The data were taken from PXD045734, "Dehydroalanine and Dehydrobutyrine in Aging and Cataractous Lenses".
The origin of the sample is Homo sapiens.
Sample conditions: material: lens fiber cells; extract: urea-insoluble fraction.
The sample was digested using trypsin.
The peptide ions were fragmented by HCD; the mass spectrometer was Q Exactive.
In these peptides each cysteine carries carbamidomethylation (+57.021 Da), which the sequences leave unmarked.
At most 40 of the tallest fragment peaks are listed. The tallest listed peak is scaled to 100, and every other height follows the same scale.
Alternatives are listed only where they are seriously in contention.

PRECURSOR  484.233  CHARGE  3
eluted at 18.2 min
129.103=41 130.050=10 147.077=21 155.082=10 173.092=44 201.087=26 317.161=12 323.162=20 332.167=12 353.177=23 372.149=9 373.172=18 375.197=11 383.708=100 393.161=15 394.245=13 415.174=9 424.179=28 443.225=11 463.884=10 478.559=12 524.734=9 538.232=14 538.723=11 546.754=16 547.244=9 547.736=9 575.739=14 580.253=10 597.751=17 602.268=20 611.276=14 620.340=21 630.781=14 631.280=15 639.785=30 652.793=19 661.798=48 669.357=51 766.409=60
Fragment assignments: 546.754 = y11++ | 611.276 = y12++ +E | 661.798 = y13++ +T | 669.357 = b7 | 766.409 = b8 +P | 383.708 = b8++ | 602.268 = b12++ | 652.793 = b13++ +T | 129.103 = y1-H2O | 375.197 = b8-NH3++ | 478.559 = precursor-NH3+++ | 173.092 = int(EA-CO) | 201.087 = int(EA)
Sequences that fit:
1. KTEAPAAPAAQETK with a calcium ion in place of two protons (+37.947 Da) (unlocalised): good, 90%
Source protein: Brain acid soluble protein 1 (BASP1, P80723)
Position in protein: 150-163